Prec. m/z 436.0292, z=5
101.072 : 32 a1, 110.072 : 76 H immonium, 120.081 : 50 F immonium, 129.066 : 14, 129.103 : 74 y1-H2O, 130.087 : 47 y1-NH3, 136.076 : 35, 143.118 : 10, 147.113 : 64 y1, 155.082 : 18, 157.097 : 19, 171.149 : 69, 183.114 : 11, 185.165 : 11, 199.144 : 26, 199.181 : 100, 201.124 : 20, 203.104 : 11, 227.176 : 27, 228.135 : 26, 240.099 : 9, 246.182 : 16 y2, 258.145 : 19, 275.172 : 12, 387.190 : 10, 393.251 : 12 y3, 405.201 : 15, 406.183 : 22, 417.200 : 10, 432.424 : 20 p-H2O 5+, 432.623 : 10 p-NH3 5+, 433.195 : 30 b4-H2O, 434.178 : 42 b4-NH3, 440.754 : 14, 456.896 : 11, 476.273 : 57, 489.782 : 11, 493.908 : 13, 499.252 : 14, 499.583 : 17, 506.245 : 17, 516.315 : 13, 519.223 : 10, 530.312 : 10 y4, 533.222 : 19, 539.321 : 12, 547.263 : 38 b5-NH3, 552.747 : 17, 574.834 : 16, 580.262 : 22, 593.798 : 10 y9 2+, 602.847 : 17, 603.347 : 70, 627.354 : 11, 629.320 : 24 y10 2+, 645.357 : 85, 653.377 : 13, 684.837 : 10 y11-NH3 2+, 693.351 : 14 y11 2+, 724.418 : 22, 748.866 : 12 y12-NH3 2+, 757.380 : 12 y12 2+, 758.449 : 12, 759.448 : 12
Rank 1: QANHIVQQAQREQDHFVK
Probability: 90%
Modifications: none | Monoisotopic mass: 2175.0933 Da | Precursor mass error: +7.5 ppm | Share of listed intensity explained: 38% | Cleavages seen: 8 of 17 | Order taken from the database: Q1-V6, Q10-D14

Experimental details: The sample is from Homo sapiens. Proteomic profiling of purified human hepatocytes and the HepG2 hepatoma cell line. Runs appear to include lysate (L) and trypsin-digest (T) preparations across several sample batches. Sample conditions: method: Q Exactive, LC-MS/MS. Digested with trypsin. These are HCD spectra.